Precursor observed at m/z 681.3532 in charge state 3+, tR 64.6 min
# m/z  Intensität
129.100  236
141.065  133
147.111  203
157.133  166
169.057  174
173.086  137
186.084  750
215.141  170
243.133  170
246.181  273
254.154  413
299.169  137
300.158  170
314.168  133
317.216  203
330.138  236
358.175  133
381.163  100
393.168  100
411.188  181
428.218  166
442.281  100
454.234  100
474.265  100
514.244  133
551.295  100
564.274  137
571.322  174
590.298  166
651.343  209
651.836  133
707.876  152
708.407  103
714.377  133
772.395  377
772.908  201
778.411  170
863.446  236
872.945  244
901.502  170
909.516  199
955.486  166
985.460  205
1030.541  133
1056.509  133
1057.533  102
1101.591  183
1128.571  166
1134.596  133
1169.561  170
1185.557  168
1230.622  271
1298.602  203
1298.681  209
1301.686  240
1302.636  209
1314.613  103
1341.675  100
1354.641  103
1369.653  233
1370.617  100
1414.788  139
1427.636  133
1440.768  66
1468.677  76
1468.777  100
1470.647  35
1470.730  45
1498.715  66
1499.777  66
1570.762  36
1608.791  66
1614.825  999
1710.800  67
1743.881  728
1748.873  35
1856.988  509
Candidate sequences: {"ANLEAQIAEAEERGELAVK at M+1": "90%"}
Formula: C86H145N25O32 | Calculated monoisotopic mass: 2040.0487 Da | Matched intensity: 29% | Bond coverage: 12 of 18 | Observed mass: 2041.038 Da (M+1 peak) | Residues whose order the peaks leave open: A1-N2, A5-Q6, E12-L16
Annotated peaks: 129.100 is y1-H2O, 147.111 is y1, 169.057 is b2-NH3, 186.084 is b2, 246.181 is y2, 299.169 is b3, 314.168 is internal LEA, 317.216 is y3, 411.188 is b4-NH3, 428.218 is b4, 551.295 is y10(2+), 651.343 is y12(2+), 707.876 is y13(2+), 863.446 is y16-NH3(2+), 901.502 is y8, 1030.541 is y9, 1101.591 is y10, 1230.622 is y11, 1301.686 is y12

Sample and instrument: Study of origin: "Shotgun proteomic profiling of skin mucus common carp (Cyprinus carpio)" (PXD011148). The sample was taken from Cyprinus carpio. Sample details: material: skin mucus; treatment: Ichthyophthirius multifiliis exposure by cohabitation; time: 9 days post-exposure; group: exposed 9 days. Peptides were produced with trypsin as the protease. Instrument = TripleTOF 5600.